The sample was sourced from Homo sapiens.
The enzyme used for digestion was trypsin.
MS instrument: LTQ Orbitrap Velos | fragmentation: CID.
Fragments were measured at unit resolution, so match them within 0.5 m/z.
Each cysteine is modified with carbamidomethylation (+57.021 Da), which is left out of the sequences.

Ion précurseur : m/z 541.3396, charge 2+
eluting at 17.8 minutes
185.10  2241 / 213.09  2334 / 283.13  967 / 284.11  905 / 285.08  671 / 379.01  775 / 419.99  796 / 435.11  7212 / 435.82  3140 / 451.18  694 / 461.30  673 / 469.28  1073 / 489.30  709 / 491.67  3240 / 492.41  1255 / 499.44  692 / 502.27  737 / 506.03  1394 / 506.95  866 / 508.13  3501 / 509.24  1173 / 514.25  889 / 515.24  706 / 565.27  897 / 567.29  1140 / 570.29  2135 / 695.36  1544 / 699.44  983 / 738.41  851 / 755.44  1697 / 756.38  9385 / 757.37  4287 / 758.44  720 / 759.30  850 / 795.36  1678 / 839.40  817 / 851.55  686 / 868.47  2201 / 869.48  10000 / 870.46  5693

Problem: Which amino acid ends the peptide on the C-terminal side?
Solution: Lysine (K).

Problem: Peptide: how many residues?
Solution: The peptide is 10 residues long.

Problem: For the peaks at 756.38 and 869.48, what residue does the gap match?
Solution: They sit 113.10 apart, and that matches leucine or isoleucine (L/I) (residue mass 113.08).

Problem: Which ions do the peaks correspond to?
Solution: {"y8": 869.48, "y7": 756.38, "y8^2+": 435.11, "y8 13C": 870.46, "y7 13C": 757.37, "y9^2+": 491.67, "b2": 213.09, "a2": 185.10, "y5": 570.29, "y4": 469.28, "y6": 699.44, "y7-H2O": 738.41, "y4-H2O": 451.18, "y8-H2O": 851.55}

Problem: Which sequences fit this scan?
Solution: {"VLLGETGK[Label:2H(4)]EK[Label:2H(4)]": "high"}

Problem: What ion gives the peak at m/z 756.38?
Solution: m/z 756.38 is identified as y7, representing the last 7 residues (GETGKEK), charge 1+.